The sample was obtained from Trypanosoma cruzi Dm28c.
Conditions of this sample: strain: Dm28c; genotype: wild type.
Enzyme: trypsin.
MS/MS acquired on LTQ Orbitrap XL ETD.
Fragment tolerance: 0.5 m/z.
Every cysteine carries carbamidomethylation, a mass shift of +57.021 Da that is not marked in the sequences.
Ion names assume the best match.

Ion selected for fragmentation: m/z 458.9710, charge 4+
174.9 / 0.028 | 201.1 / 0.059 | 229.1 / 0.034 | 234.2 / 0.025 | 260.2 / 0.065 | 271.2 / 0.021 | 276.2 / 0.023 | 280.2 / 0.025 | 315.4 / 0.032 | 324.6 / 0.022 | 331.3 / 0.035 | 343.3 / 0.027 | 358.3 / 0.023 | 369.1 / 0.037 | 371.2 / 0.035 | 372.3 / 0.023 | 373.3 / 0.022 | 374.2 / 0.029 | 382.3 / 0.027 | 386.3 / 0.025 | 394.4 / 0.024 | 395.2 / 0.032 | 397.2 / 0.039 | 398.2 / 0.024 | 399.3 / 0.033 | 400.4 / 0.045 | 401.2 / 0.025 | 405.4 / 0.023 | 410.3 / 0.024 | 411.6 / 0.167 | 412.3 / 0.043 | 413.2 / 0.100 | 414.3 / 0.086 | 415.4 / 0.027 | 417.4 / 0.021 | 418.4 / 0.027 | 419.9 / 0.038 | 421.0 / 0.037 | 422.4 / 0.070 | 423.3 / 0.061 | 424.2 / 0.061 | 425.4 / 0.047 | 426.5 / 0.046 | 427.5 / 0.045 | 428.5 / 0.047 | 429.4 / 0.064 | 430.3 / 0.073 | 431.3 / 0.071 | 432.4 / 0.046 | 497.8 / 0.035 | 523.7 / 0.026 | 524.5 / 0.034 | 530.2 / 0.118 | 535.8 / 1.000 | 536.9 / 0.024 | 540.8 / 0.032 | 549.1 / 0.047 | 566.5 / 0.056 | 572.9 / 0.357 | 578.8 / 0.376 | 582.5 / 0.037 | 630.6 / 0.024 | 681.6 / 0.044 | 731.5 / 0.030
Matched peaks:
- 276.2: y2 +TR
- 411.6: y10 3+
- 578.8: y14 3+
- 229.1: b2 +VE
- 343.3: b3 +N
- 572.9: y14-H2O 3+
- 535.8: b9 2+ or y13 3+
Proposed peptides:
1. VENEELRAEDEDKTR [99%]
Mods: none
Error: +0.1 ppm
Protein: Flagellar attachment zone protein 1 conserved domain-containing protein (C4B63_49g71, A0A2V2V4Z1)
Species: Trypanosoma cruzi